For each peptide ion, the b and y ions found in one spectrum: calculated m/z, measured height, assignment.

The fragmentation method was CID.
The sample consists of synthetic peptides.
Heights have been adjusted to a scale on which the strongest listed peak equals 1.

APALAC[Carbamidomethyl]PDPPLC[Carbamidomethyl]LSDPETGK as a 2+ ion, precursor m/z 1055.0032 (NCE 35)
(305.182 0.010) [y3]
(353.218 0.030) [b4]
(424.255 0.070) [b5]
(531.277 0.330) [y5]
(584.286 0.230) [b6]
(646.304 0.030) [y6]
(657.324 0.040) [y12^2+]
(681.339 0.010) [b7]
(733.336 0.050) [y7]
(763.364 0.010) [y14^2+]
(796.366 0.600) [b8]
(843.379 0.110) [y15^2+]
(846.420 0.040) [y8]
(878.898 0.020) [y16^2+]
(935.440 0.030) [y17^2+]
(970.958 0.030) [y18^2+]
(990.471 0.010) [b10]
(1006.451 0.080) [y9]
(1019.485 0.020) [y19^2+]
(1103.555 0.050) [b11]
(1216.588 0.030) [y11]
(1263.586 0.020) [b12]
(1313.641 1.000) [y12]
(1376.670 0.030) [b13]
(1428.667 0.020) [y13]
(1463.702 0.030) [b14]
(1525.720 0.440) [y14]
(1578.729 0.230) [b15]
(1685.751 0.100) [y15]
(1756.788 0.040) [y16]
(1804.824 0.020) [b17]

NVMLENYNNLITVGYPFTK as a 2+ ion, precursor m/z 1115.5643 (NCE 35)
(345.159 0.010) [b3]
(395.229 0.010) [y3]
(458.243 0.020) [b4]
(492.282 0.400) [y4]
(587.286 0.020) [b5]
(655.345 0.100) [y5]
(701.329 0.020) [b6]
(712.366 1.000) [y6]
(811.435 0.140) [y7]
(864.392 0.060) [b7]
(912.483 0.620) [y8]
(978.435 0.020) [b8]
(1009.009 0.040) [y17^2+]
(1025.567 0.180) [y9]
(1058.543 0.020) [y18^2+]
(1092.478 0.040) [b9]
(1138.651 0.050) [y10]
(1205.562 0.090) [b10]
(1252.694 0.070) [y11]
(1318.646 0.210) [b11]
(1366.737 0.140) [y12]
(1419.694 0.050) [b12]
(1518.762 0.270) [b13]
(1529.800 0.050) [y13]
(1575.784 0.040) [b14]
(1643.843 0.080) [y14]
(1738.847 0.110) [b15]
(1772.885 0.040) [y15]
(1885.969 0.010) [y16]

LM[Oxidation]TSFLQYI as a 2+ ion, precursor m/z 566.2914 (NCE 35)
(261.127 0.038) [b2]
(295.165 0.608) [y2]
(362.174 0.051) [b3]
(423.224 0.278) [y3]
(449.206 0.051) [b4]
(536.308 0.240) [y4]
(596.275 0.152) [b5]
(683.376 0.051) [y5]
(709.359 0.329) [b6]
(770.408 0.025) [y6]
(837.417 1.000) [b7]
(871.456 0.025) [y7]
(1000.481 0.392) [b8]

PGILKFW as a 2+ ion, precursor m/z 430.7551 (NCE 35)
(155.081 0.590) [b2]
(205.097 0.470) [y1]
(268.166 0.560) [b3]
(328.710 0.130) [b6^2+]
(352.166 0.850) [y2]
(353.718 0.080) [y5^2+]
(381.250 0.360) [b4]
(382.229 0.060) [y6^2+]
(480.261 0.430) [y3]
(509.345 0.340) [b5]
(593.345 0.950) [y4]
(656.413 0.370) [b6]
(706.429 0.540) [y5]
(763.450 1.000) [y6]

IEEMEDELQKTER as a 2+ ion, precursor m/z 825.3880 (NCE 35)
(243.134 0.060) [b2]
(304.162 0.050) [y2]
(372.177 0.200) [b3]
(387.727 0.030) [y6^2+]
(405.209 0.270) [y3]
(452.248 0.050) [y7^2+]
(503.217 0.060) [b4]
(509.762 0.070) [y8^2+]
(533.304 0.360) [y4]
(574.283 0.080) [y9^2+]
(632.260 0.060) [b5]
(639.803 0.460) [y10^2+]
(661.363 0.360) [y5]
(704.325 1.000) [y11^2+]
(747.287 0.160) [b6]
(768.846 0.390) [y12^2+]
(774.447 0.400) [y6]
(876.329 0.100) [b7]
(903.489 0.580) [y7]
(989.413 0.090) [b8]
(1018.516 0.630) [y8]
(1117.472 0.080) [b9]
(1147.559 0.390) [y9]
(1245.567 0.030) [b10]
(1278.599 0.170) [y10]
(1346.614 0.050) [b11]
(1407.642 0.140) [y11]
(1475.657 0.090) [b12]